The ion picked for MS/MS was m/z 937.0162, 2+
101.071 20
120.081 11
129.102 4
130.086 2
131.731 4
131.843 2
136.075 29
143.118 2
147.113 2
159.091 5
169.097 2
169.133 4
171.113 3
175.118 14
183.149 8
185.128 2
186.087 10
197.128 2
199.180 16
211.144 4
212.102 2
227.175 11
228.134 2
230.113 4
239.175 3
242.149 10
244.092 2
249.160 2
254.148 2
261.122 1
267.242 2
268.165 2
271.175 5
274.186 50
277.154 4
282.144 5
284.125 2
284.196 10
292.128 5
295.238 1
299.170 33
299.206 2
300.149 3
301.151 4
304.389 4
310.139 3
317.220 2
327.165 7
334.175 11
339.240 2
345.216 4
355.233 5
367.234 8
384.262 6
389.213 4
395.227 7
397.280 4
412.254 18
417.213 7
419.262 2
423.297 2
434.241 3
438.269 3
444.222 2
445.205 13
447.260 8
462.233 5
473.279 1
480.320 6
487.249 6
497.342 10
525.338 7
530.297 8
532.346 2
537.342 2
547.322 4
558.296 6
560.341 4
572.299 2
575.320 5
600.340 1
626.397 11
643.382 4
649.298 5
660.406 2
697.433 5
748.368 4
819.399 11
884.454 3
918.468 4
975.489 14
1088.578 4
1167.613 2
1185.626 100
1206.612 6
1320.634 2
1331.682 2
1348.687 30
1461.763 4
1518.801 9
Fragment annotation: 175.118 is y1 +R, 274.186 is y2 +V, 389.213 is y3 +D, 649.298 is y5 +ME, 748.368 is y6 +V, 819.399 is y7 +A, 918.468 is y8 +V, 975.489 is y9 +G, 1088.578 is y10 +L, 1185.626 is y11 +P, 1348.687 is y12 +Y, 1461.763 is y13 +L, 1518.801 is y14 +G, 227.175 is b2 +LL, 355.233 is b3 +Q, 412.254 is b4 +G, 525.338 is b5 +L, 1167.613 is y11-H2O, 395.227 is b4-NH3, 199.180 is a2, 384.262 is a4, 497.342 is a5, 143.118 is int. GL-CO, 171.113 is int. GL, 183.149 is int. PL-CO, 186.087 is int. QG, 211.144 is int. PL, 228.134 is int. GVA, 242.149 is int. LQ, 249.160 is int. LY-CO, 261.122 is int. YP, 268.165 is int. PLG, 277.154 is int. LY, 299.170 is int. LQG, 334.175 is int. GLY, 367.234 is int. PLGV, 438.269 is int. PLGVA, 462.233 is int. QGLY, 537.342 is int. PLGVAV, 101.071 is imm(Q), 136.075 is imm(Y)
Proposed peptide: LLQGLYPLGVAVMEDVR
Match confidence: 0.99
Monoisotopic mass: 1872.0179 Da | Mass error: -0.0 ppm | Explained intensity: 68% | Backbone bonds with an ion: 14 of 16 | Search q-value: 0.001 | Protein: Uncharacterized protein (PCOR1329_LOCUS81733, A0ABN9Y1U4) | Protein positions: 25-41 | Neutral mass: 1872.018 Da | Order taken from the database: M13-E14

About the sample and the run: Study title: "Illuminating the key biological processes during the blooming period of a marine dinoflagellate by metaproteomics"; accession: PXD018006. The sample derives from Prorocentrum donghaiense. Metaproteomic comparison of field-collected cells of the bloom-forming marine dinoflagellate Prorocentrum donghaiense at non-bloom, mid-bloom and late-bloom stages, asking how high biomass growth is sustained under low CO2 and inorganic nutrients. The deposited runs appear to be high-pH fractions of peptide samples. Protease: trypsin. MS2 spectra: HCD, acquired on Q Exactive HF.